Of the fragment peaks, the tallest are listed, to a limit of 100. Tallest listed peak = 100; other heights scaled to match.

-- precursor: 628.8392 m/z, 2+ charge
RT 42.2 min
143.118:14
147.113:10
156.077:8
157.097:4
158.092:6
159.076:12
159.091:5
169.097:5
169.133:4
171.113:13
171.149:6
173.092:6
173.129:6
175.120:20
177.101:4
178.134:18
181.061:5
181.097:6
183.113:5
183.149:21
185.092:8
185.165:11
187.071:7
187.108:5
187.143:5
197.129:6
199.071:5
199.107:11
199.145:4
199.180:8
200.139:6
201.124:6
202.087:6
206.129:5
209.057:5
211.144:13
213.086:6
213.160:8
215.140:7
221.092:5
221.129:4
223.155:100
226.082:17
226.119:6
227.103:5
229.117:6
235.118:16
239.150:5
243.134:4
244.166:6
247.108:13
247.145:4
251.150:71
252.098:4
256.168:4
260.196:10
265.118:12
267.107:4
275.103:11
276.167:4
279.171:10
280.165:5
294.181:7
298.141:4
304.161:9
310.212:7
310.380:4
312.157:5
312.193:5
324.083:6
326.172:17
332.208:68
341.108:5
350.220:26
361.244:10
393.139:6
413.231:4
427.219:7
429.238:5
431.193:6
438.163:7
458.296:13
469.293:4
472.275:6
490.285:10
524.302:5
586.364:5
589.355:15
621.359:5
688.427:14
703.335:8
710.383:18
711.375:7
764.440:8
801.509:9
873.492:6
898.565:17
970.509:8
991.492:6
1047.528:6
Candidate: ENDPIVVETLK
Certainty: 90%
Could also be: n/a
Modifications: none
Chemical formula: C55H93N13O20
Calculated mass: 1255.6660 Da
Bonds covered: 8 of 10
Protein: Sister chromatid cohesion protein pds5 (MMYC01_208230, A0A175VTZ0)
Measured neutral mass: 1255.664 Da
Residues whose order the peaks leave open: E1-D3
Assignments: y1 = 147.113; y2 = 260.196; y3 = 361.244; y4 = 490.285; y5 = 589.355; y6 = 688.427; y7 = 801.509; y8 = 898.565; y4-H2O = 472.275; b2-H2O = 226.082; b3-H2O = 341.108; b4-H2O = 438.163

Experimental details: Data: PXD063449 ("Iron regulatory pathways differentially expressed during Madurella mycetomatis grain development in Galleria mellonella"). The sample material stems from Madurella mycetomatis. Sample details: strain: MM55; material: mycelia; treatment: iron limitation; time: 7 days; medium: iron-deplete yeast nitrogen base with glucose and glutamine, pH 6.5; extract: SDS lysate, FASP tryptic digest. The protein sample was treated with trypsin for digestion. Precursors were fragmented using HCD; instrument: Q Exactive.